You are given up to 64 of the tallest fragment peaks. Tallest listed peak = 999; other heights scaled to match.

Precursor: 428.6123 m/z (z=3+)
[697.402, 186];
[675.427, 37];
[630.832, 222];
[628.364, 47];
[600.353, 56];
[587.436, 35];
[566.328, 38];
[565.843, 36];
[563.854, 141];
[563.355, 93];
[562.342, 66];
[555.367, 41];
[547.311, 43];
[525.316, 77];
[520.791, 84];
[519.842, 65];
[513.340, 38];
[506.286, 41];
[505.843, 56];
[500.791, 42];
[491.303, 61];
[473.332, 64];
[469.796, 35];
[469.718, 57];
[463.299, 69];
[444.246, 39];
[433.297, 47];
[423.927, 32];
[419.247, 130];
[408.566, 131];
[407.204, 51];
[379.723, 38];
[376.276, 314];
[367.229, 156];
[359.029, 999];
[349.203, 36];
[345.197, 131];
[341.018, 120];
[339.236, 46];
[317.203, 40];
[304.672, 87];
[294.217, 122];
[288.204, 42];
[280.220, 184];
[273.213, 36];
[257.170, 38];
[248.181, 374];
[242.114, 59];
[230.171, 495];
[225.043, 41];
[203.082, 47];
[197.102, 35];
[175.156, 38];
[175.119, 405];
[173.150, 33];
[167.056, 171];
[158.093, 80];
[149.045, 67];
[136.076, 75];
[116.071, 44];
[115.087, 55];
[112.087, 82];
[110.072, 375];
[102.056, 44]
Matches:
  [TMT6plex]-K[TMT6plex]PPSGIAR, toss-up, 50%
  [TMT6plex]-K[TMT6plex]PSPGALR, long shot, 10%
More than one sequence is compatible with the scan.
Neutral mass: 1282.815 Da
Identified fragments, assuming the first: 112.087 (immonium R-NH3), 158.093 (y1-NH3), 175.119 (y1), 230.171 (cleaved tag), 294.217 (b1^2), 349.203 (y7^2), 463.299 (b5^2), 519.842 (b6^2), 555.367 (b7^2), 587.436 (b1), 600.353 (y6), 697.402 (y7)

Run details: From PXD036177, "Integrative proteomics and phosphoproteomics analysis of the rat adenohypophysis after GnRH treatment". Derived from Rattus norvegicus. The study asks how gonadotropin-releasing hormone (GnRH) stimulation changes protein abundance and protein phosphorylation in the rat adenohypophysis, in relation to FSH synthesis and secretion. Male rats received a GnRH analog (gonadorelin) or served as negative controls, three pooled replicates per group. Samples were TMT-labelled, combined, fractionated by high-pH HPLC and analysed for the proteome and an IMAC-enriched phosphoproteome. Sample conditions: material: adenohypophysis; multiplexed conditions: negative control and GnRH (gonadorelin) treated. The proteins were cleaved with trypsin. Instrument: Q Exactive HF, HCD.